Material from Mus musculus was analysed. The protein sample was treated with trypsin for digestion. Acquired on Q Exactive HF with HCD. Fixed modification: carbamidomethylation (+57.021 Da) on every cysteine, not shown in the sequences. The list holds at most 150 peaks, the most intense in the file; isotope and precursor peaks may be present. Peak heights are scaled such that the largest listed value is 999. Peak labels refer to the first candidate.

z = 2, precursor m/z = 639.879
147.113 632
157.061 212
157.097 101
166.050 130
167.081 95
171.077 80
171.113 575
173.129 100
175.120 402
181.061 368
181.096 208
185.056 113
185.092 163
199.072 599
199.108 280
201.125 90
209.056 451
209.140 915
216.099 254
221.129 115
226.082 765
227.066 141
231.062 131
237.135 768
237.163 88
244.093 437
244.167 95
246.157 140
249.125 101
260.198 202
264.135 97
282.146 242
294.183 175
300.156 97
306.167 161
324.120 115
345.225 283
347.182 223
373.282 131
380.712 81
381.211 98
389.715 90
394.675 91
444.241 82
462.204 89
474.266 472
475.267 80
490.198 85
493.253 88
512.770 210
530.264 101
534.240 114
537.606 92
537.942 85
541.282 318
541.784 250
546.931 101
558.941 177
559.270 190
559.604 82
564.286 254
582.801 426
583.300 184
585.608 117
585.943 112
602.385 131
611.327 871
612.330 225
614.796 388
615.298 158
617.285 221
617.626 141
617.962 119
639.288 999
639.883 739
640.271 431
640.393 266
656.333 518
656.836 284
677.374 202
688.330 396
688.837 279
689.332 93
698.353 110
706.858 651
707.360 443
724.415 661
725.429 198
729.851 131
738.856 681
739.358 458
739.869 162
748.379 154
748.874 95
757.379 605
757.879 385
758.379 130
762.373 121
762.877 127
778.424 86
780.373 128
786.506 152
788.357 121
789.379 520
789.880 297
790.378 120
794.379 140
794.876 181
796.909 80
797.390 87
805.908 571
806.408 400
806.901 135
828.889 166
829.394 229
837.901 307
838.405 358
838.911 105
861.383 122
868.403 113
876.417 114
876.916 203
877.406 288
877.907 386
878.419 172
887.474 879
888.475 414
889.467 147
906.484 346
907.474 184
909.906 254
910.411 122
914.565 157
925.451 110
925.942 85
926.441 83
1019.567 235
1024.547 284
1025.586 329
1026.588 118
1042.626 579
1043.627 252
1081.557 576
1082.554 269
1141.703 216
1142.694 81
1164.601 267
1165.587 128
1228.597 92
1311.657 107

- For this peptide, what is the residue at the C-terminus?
  Lysine [K].

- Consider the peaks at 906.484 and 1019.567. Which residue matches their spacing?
  A gap of 113.083 fits leucine or isoleucine (L/I), residue mass 113.084.

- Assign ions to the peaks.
  y1 147.11
a2 209.14
b2 237.14
y2 260.20
b3-H2O 347.18
y3 373.28
b7-H2O++ 380.71
b7++ 389.72
b4 493.25
b5 564.29
y5 602.39
precursor++ 639.88
b6 677.37
b7 778.42
y7 786.51
b8-NH3 889.47
b8 906.48
y8 914.57
b9 1019.57
y9-NH3 1025.59
y9-NH3 isotope 1026.59
y9 1042.63
y9 isotope 1043.63
y10 1141.70

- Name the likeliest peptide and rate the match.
  HVQQALTQLLK
How sure: 0.99
Likely co-fragmented peptide: ENPTTFM[+15.9949]GHYLHEVAR (3+), giving y1 175.12, b2 244.09, y2 246.16, y3 345.23, y4 474.27, y5 611.33, y6 724.42, y7 887.47, y9 1081.56, y10 1228.60